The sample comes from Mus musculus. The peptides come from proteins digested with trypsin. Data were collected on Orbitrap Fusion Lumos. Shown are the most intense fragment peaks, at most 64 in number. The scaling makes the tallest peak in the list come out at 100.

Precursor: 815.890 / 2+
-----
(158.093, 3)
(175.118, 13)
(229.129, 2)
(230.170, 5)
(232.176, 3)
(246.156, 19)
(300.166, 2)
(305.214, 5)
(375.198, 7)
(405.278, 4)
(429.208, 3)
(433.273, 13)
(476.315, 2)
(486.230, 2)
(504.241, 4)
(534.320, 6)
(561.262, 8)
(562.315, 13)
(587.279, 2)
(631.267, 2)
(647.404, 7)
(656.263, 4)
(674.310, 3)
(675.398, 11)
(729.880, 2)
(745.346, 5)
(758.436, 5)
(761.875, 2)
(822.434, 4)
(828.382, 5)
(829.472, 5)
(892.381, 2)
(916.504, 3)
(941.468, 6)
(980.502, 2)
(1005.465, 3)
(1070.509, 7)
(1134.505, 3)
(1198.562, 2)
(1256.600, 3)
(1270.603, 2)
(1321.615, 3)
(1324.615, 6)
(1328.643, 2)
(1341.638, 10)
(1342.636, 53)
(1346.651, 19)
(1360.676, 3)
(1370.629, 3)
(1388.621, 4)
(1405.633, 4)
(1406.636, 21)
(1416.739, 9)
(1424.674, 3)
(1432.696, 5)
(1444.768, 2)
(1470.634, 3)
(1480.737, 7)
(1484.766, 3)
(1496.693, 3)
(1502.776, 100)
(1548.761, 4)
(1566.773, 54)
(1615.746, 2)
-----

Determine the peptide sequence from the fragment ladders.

Given a precursor m/z of 815.890 and a charge of 2+, the neutral mass equals 1629.765 Da.

Start at 19.018 (water plus a proton) and follow the y series from the C-terminus:
y1 175.118: +156.100 = R
y2 246.156: +71.038 = A
y3 375.198: +129.042 = E
y4 504.241: +129.043 = E
Gap from the last y ion to MH+: 1126.53 = residues not identified by this step

b ladder, read from the N-terminal end, beginning with a proton (1.007):
b1 433.273: +432.266 = Q with the terminal +304.21
b2 562.315: +129.042 = E
b3 675.398: +113.083 = L/I
b4 822.434: +147.036 = M(+15.99)
b6 980.502: +158.068 = a gap, perhaps A + S, or G + T

Joining the ladders at b 980.502 and y 504.241: 147.04 = M(+15.99)

That gives [+304.2071]-QELM[+15.9949][gap 158.068]M[+15.9949]EEAR; these steps do not settle the rest. L is written for L/I.

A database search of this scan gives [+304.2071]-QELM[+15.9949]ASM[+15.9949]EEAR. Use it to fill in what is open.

AS weighs 158.069, for the gap of 158.068.
Calculated mass 1629.766 Da; observed 1629.765 Da.

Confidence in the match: 0.99
Marked peaks: y(2) = 246.16; b(2) = 562.32; y(1) = 175.12; b(1) = 433.27; b(3) = 675.40; y(3) = 375.20; a(3) = 647.40; a(2) = 534.32; whole tag = 305.21; y(7)-CH4SO = 745.35; b(5)-CH4SO = 829.47; b(4)-CH4SO = 758.44; b(4) = 822.43; y(4) = 504.24; a(1) = 405.28; y(1)-NH3 = 158.09; y(9)-CH4SO = 1005.47; y(10)-CH4SO = 1134.51; b(6)-CH4SO = 916.50; y(6)-CH4SO = 674.31; y(5)-CH4SO = 587.28; y(2)-NH3 = 229.13; b(6) = 980.50; y(4)-H2O = 486.23; y(8)-CH4SO = 892.38